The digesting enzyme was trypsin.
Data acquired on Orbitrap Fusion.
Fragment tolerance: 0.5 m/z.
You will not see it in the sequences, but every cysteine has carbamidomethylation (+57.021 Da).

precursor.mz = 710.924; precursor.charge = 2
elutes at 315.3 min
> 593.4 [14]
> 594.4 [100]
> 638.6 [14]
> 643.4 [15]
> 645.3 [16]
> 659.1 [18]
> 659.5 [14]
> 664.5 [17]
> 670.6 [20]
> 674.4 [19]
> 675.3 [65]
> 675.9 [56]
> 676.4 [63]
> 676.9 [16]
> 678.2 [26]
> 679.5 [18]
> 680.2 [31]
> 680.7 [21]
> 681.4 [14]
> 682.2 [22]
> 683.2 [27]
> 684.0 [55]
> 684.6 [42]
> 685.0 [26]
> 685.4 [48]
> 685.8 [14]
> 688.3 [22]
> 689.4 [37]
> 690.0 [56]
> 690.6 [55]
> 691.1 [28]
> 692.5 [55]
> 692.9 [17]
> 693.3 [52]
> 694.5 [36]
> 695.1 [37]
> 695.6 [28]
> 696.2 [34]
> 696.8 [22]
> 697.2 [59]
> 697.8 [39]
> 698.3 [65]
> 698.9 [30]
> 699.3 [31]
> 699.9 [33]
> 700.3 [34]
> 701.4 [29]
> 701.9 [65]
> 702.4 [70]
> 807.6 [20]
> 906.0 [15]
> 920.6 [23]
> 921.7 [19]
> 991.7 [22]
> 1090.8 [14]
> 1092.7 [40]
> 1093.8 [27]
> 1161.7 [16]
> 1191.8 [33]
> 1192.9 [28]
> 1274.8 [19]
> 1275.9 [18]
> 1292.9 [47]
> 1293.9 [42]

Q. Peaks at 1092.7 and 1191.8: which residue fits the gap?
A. It works out to 99.1, which fits valine (V) (residue mass 99.1).

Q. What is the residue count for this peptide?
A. Number of residues: 13.

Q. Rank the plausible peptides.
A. KTVTALDVVYALK
Confidence: 99%

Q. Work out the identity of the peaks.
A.
593.4	y5
692.5	y6
807.6	y7
920.6	y8
991.7	y9
1092.7	y10
1191.8	y11
1292.9	y12
1090.8	b10
1161.7	b11
1274.8	b12
701.9	p-H2O(2+)
1093.8	y10+i
1192.9	y11+i
1275.9	b12+i
1293.9	y12+i

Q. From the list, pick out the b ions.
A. b10, b11 and b12.

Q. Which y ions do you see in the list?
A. y5, y6, y7, y8, y9, y10, y11 and y12.

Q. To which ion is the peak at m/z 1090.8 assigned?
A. m/z 1090.8 = b10; the first 10 residues (KTVTALDVVY), charge 1+.